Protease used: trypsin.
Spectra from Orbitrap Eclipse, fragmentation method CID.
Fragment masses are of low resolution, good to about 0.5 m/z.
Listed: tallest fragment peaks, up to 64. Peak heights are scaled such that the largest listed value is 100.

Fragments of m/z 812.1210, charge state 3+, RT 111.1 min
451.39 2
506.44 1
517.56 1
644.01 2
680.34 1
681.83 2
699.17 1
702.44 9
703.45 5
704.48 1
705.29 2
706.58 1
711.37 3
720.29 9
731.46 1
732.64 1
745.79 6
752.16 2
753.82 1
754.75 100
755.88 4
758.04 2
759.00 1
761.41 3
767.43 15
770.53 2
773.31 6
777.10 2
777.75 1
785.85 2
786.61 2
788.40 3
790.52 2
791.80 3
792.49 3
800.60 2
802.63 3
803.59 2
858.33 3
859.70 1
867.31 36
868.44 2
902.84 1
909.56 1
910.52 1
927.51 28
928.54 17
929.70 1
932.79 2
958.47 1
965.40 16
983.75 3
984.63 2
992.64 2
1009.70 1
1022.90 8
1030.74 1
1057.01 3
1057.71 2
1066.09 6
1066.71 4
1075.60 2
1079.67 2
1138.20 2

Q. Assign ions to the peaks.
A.
754.75,b9 2+
867.31,b11 2+
927.51,y8
928.54,y8 isotope
965.40,b13 2+
702.44,y6
1022.90,b14 2+
1066.09,b15 2+
802.63,b5
788.40,y11 2+
803.59,b5 isotope

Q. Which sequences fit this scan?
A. (+304.21)-LVDAVGDTK(+304.21)PQPVDSWV
Estimated confidence: confident, 99%